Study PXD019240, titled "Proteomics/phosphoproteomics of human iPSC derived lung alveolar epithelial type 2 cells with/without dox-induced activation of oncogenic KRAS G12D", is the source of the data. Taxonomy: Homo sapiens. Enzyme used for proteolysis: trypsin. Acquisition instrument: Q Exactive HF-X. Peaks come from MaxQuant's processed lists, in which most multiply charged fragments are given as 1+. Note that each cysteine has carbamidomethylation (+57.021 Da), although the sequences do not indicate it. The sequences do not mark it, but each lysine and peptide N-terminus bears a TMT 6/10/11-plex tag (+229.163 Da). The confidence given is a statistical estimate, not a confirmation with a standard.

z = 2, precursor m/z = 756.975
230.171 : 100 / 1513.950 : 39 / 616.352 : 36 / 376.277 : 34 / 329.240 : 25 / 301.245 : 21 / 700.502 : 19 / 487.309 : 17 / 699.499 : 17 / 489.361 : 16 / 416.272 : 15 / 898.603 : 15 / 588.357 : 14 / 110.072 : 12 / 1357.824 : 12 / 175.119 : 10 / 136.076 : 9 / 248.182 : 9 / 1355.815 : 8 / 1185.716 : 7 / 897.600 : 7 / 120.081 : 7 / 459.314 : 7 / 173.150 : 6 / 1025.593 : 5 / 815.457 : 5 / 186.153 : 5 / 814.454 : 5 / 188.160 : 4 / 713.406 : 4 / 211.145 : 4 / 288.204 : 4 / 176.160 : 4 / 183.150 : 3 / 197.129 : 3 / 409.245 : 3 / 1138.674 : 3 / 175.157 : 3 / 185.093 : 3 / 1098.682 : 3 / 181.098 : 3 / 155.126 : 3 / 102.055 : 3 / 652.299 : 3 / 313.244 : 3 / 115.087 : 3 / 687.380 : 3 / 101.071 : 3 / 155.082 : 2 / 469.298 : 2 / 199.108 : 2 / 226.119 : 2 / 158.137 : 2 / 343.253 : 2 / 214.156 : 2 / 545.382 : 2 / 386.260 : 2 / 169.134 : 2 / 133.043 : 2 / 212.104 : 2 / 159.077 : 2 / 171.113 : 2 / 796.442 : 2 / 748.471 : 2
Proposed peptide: VSAEPTPLLK
Posterior probability: 0.99
Modified residues: only the fixed ones | Calculated mass: 1511.9329 Da | Share of listed intensity explained: 57% | Cleavages seen: 8 of 9 | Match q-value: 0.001 | From protein: Transcription factor Gibbin (AHDC1, Q5TGY3) | Protein's organism: Homo sapiens | Precursor neutral mass: 1511.935 Da
Assignments:
102.055: imm. E
230.171: tag ion
301.245: a1+
329.240: b1+
376.277: y1+
409.245: int PTPL
416.272: b2+
459.314: a3+
469.298: b3-H2O+
487.309: b3+
489.361: y2+
588.357: a4+
616.352: b4+
699.499: y4+
713.406: b5+
796.442: b6-H2O+
814.454: b6+
897.600: y6+